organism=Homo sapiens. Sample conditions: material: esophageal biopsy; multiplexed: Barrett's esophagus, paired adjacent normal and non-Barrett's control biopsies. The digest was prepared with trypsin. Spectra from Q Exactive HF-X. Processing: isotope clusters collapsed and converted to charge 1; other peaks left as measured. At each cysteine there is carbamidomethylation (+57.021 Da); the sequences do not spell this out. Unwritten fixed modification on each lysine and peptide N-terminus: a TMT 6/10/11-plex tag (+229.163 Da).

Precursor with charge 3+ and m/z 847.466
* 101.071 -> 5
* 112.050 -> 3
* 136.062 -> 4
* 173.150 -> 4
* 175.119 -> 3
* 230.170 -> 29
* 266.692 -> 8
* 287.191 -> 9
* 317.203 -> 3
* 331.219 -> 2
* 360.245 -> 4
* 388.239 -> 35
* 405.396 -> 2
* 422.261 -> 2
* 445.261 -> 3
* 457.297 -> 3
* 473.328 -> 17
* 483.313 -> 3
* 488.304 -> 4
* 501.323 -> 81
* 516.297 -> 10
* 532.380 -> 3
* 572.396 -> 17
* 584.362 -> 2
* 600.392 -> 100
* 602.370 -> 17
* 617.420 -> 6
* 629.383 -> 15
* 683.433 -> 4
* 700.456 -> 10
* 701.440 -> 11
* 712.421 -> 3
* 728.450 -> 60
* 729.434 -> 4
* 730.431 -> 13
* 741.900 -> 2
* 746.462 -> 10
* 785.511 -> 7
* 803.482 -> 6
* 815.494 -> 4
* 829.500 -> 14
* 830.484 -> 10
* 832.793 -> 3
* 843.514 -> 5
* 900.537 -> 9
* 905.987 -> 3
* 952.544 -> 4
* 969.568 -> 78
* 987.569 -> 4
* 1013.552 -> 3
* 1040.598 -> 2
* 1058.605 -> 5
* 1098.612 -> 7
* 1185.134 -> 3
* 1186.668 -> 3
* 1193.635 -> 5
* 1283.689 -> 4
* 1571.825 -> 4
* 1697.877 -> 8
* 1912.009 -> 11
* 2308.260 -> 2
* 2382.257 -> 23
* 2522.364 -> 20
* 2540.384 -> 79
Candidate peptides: {"TNAITLGSAQAGQEPGPGEKR": "99%"}
PTMs: only the fixed ones | Formula: C102[13C]8H184N30[15N]2O36 | Calculated monoisotopic mass: 2539.3760 Da | Intensity explained: 39% | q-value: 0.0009 | Protein: Ras-related protein Rab-25 (RAB25, P57735) | Position in protein: 187-207 | Observed mass: 2539.376 Da | Residues the ladder does not order: G12-Q13, P15-G16, P17-E19
Peak labels: 101.07 -> Imm-Q, 175.12 -> y1, 230.17 -> whole tag, 266.69 -> y2^2, 331.22 -> b1, 445.26 -> b2, 488.30 -> a3, 516.30 -> b3, 532.38 -> y2, 629.38 -> b4, 712.42 -> b5-H2O, 730.43 -> b5, 741.90 -> y12^2, 815.49 -> y5, 843.51 -> b6, 900.54 -> b7, 905.99 -> y16^2, 952.54 -> y7-NH3, 969.57 -> y7, 987.57 -> b8, 1040.60 -> b9-H2O, 1058.61 -> b9, 1098.61 -> y8, 1186.67 -> b10, 1283.69 -> y10, 1571.83 -> b14, 1697.88 -> y15, 1912.01 -> y17, 2540.38 -> precursor